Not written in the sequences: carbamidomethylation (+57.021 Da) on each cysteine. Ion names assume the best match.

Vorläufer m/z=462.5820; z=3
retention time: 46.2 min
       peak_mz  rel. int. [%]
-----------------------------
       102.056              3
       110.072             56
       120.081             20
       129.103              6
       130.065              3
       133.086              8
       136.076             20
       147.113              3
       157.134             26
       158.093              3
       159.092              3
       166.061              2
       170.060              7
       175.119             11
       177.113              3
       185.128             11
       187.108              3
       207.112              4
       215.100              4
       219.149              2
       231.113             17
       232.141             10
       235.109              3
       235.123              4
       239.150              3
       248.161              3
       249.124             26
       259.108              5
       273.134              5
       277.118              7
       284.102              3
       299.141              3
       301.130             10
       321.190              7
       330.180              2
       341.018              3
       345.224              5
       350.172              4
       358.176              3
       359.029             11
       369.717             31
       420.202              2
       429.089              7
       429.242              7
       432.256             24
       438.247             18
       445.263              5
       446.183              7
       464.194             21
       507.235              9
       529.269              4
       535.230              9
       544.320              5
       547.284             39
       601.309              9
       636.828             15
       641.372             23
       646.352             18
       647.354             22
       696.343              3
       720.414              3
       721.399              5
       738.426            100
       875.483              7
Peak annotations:
ion	m/z
y1 +R	175.119
y6	544.320
y7 +P	641.372
y7²⁺	321.190
y8 +P	738.426
y8²⁺	369.717
y9 +H	875.483
y9²⁺	438.247
y11²⁺ +YY	601.309
y12²⁺ +A	636.828
b2 +IA	185.128
y1-NH3	158.093
y8-NH3	721.399
b3-H2O	330.180
a2	157.134
internal AY-CO	207.112
internal AY	235.109
internal YH-CO	273.134
internal YH	301.130
internal YYH	464.194
internal AYYH	535.230
imm(H)	110.072
imm(Y)	136.076
Peptide candidates:
#1 IAYYHPPGGVGVR, 99%
PTMs: none
Molecular formula: C65H96N18O16
Calculated monoisotopic mass: 1384.7252 Da
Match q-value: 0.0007
Protein match: Biotin carboxylase (accC, A0ABX6EGJ5)
Order not fixed by the main ion series: G8-V12

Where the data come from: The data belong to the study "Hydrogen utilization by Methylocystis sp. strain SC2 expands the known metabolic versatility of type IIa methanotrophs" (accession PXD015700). The sample comes from Methylocystis hydrogenophila. The study tests whether the type IIa methanotroph Methylocystis sp. strain SC2 can use hydrogen together with methane to raise biomass and protein yield. Cultures were grown at different CH4/O2 ratios with or without added H2, and their proteomes were compared by label-free proteomics. Sample details: strain: SC2; material: cells. Proteins were proteolysed with trypsin. Data were collected on Q Exactive.